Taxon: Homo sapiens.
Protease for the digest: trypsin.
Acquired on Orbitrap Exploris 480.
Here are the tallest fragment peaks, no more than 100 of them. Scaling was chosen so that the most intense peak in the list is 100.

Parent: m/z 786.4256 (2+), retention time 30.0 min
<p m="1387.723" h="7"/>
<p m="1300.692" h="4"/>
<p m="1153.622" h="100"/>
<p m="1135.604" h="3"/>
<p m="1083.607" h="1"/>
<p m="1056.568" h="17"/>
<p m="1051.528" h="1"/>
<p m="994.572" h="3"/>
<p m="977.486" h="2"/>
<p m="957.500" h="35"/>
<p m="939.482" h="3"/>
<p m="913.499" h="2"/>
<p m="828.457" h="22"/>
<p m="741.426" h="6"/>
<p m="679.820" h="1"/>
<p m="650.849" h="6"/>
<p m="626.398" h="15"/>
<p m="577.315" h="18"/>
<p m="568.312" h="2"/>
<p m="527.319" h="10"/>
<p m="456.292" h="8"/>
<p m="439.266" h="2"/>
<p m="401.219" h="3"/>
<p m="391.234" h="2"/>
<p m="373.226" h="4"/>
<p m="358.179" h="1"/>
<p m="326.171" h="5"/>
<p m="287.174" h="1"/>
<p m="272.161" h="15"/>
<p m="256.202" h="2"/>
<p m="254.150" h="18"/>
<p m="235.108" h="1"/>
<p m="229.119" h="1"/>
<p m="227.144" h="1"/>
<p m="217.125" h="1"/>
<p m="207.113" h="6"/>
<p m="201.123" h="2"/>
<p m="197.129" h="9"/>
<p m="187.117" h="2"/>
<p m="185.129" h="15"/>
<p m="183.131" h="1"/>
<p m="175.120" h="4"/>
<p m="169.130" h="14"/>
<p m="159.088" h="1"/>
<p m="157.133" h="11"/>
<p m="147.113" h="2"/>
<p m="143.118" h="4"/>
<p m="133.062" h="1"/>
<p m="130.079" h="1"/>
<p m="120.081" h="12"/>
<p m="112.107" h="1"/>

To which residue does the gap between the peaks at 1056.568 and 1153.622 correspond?
The gap amounts to 97.054; the matching residue is proline (P) at residue mass 97.053.

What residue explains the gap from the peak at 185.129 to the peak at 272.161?
The peaks are 87.032 apart, matching serine (S) with residue mass 87.032.

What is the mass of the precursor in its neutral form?
Subtract 1.00728 from the m/z and multiply the result by 2: 1570.837 Da.

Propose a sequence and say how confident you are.
1. ALSFPVESDVAPIAR (0.99)

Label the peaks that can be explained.
175.12 y(1) +R, 456.29 y(4) +PIA, 626.40 y(6) +VA, 741.43 y(7) +D, 828.46 y(8) +S, 957.50 y(9) +E, 1056.57 y(10) +V, 1153.62 y(11) +P, 577.32 y(11) 2+, 1300.69 y(12) +F, 650.85 y(12) 2+, 1387.72 y(13) +S, 185.13 b(2) +AL, 272.16 b(3) +S, 439.27 y(4)-NH3, 939.48 y(9)-H2O, 1135.60 y(11)-H2O, 568.31 y(11)-H2O 2+, 254.15 b(3)-H2O, 401.22 b(4)-H2O, 157.13 a(2), 197.13 internal PV, 201.12 internal LS, 207.11 internal SF-CO, 229.12 internal VE, 235.11 internal SF, 326.17 internal PVE, 120.08 F immonium

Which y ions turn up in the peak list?
y1, y4, y6, y7, y8, y9, y10, y11, y12 and y13.